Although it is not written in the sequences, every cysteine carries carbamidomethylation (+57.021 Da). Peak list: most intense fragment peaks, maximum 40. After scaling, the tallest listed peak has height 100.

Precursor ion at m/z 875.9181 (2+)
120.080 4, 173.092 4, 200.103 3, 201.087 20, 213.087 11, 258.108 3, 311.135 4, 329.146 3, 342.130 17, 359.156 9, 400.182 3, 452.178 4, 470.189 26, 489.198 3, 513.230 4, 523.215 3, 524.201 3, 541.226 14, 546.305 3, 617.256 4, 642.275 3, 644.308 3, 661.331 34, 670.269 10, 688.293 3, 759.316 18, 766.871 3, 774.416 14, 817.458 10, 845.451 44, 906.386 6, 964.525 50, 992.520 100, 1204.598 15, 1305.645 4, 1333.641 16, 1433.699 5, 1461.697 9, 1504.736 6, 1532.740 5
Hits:
* REIFDIAFPDEQAEA [99%]
Precursor mass error: +0.4 ppm
Share of listed intensity explained: 92%
Bonds covered: 9 of 14
Source protein: Lon protease homolog, mitochondrial (LONP1, P36776)
Organism: Homo sapiens
Observed mass: 1749.822 Da
Cleavage: one end was not made by the enzyme
Order not fixed by the main ion series: R1-F4, P9-D10, E14-A15
Explained peaks: b8 (992.520), a8 (964.525), b7 (845.451), b5 (661.331), int(PDEQ) (470.189), y2-H2O (201.087), y7 (759.316), int(PDE) (342.130), b11 (1333.641), b10 (1204.598), b6 (774.416), int(PDEQA) (541.226), int(PD) (213.087), int(PDEQAE) (670.269), a7 (817.458), b12 (1461.697), a13 (1504.736), y8 (906.386), b13 (1532.740), a12 (1433.699), imm(F) (120.080), int(EQA-H2O) (311.135), a11 (1305.645), b13^2 (766.871), b5-NH3 (644.308), int(EQA) (329.146), y4-H2O (400.182), b4 (546.305), int(QA) (200.103), int(EQ) (258.108), int(FPDE) (489.198)

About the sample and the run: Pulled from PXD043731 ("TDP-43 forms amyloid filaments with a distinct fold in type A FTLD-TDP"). Material from Homo sapiens was analysed. The peptides come from proteins digested with chymotrypsin. Peptides were fragmented with HCD and the spectra were recorded on Orbitrap Eclipse.